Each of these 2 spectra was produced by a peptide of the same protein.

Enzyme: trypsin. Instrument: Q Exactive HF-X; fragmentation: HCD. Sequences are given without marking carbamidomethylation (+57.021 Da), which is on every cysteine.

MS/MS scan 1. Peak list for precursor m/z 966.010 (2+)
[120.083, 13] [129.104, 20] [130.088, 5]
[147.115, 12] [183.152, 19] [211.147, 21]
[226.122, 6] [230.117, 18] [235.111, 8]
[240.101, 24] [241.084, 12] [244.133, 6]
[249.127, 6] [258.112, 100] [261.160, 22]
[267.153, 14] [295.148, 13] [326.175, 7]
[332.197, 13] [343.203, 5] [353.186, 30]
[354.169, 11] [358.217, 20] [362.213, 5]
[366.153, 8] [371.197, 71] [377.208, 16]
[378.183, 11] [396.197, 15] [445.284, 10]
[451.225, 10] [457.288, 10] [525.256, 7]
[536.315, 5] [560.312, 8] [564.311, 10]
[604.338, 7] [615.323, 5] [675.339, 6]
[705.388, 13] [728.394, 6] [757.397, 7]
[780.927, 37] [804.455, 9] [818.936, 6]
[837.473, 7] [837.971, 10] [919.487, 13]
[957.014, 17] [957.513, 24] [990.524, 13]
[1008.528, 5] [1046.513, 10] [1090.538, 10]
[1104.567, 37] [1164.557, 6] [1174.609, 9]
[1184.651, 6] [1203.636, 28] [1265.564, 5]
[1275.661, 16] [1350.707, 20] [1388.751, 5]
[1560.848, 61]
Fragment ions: F immonium (120.083) | y1-H2O+ (129.104) | y1-NH3+ (130.088) | y1+ (147.115) | y2-NH3+ (244.133) | y2+ (261.160) | a2+ (267.153) | b2+ (295.148) | y3+ (332.197) | internal TFL (362.213) | b3-H2O+ (378.183) | b3+ (396.197) | y4+ (445.284) | b4-H2O+ (525.256) | y5+ (560.312) | y6+ (675.339) | b6+ (757.397) | y14++ (818.936) | y9+ (1046.513) | y10+ (1174.609) | y11+ (1275.661) | y12+ (1388.751)
Possible sequences:
  FFTFLTKEEIDDLANK (prob. 99%)

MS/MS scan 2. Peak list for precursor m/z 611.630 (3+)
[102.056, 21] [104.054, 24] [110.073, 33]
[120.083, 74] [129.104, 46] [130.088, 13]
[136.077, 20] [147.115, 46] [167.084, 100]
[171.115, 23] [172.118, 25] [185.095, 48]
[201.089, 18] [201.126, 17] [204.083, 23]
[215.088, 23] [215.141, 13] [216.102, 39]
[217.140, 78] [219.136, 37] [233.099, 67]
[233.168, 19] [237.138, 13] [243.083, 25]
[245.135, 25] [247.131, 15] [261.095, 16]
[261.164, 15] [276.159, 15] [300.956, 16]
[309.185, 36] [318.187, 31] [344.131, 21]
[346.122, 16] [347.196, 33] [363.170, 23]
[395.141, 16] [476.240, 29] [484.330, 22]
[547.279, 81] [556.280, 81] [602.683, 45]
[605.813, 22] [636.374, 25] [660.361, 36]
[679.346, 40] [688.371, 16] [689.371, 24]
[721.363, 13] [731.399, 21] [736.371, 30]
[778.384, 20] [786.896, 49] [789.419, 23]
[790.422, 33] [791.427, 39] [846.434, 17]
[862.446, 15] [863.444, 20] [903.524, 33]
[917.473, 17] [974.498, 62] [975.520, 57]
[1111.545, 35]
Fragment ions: a1+ (102.056) | M immonium (104.054) | H immonium (110.073) | F immonium (120.083) | y1-H2O+ (129.104) | y1-NH3+ (130.088) | y1+ (147.115) | internal AE (201.089) | internal TN (216.102) | a2+ (233.099) | internal VH (237.138) | b2-H2O+ (243.083) | b2+ (261.095) | y2+ (276.159) | b3-H2O+ (344.131) | y3+ (347.196) | internal TNF (363.170) | y4+ (476.240) | y5+ (547.279) | y11++ (556.280) | y12++ (605.813) | y6+ (660.361) | y13++ (679.346) | y7+ (731.399) | y14++ (736.371) | y15-NH3++ (778.384) | y15++ (786.896) | y8+ (846.434) | y9+ (917.473) | y10+ (974.498) | y11+ (1111.545)
Possible sequences:
  EMTNFVHGADALAEAEK (prob. 99%)

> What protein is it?
Tyrosine--tRNA ligase (tyrS, A0A2R8A3N8, Carnobacterium divergens).

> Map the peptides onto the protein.
FFTFLTKEEIDDLANK (269-284), EMTNFVHGADALAEAEK (301-317).

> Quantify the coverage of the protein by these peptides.
Together they cover 33 out of 419 residues (8%).